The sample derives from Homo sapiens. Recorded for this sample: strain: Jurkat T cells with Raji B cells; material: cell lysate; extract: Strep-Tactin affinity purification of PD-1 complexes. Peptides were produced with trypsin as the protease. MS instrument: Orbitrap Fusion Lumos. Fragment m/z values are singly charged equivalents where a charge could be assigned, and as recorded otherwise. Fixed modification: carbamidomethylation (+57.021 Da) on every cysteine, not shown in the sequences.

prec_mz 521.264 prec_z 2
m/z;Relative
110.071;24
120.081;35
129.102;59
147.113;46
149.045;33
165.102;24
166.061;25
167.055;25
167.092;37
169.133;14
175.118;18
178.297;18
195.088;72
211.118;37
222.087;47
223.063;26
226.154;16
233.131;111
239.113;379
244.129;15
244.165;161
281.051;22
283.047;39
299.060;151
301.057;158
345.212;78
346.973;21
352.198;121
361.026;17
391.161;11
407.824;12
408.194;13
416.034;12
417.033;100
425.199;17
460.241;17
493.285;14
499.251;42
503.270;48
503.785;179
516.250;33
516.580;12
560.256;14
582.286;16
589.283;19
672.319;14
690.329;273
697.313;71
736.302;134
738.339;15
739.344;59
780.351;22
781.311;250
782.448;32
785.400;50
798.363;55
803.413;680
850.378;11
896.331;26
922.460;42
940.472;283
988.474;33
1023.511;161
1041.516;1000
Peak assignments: y1 (147.113) | y2 (244.165) | y3 (345.212) | y4 (460.241) | y5 (589.283) | y6 (690.329) | y7 (803.413) | y8 (940.472) | b2 (239.113) | b3 (352.198) | b5 (582.286) | b6 (697.313) | b7 (798.363) | y1-H2O (129.102) | y2-H2O (226.154) | y6-H2O (672.319) | y7-H2O (785.400) | y8-H2O (922.460) | b7-H2O (780.351) | a2 (211.118) | precursor (1041.516) | Imm-H (110.071)
Proposed peptide: THLTEDTPK
Confidence in the match: 99%
PTMs: none; Chemical formula: C44H72N12O17; Matched intensity: 62%; Cleavages seen: 8 of 8; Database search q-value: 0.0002; Protein match: Sterol-4-alpha-carboxylate 3-dehydrogenase, decarboxylating (NSDHL, Q15738); Location: 16-24; Species: Homo sapiens; Measured neutral mass: 1040.513 Da; Residues whose order the peaks leave open: none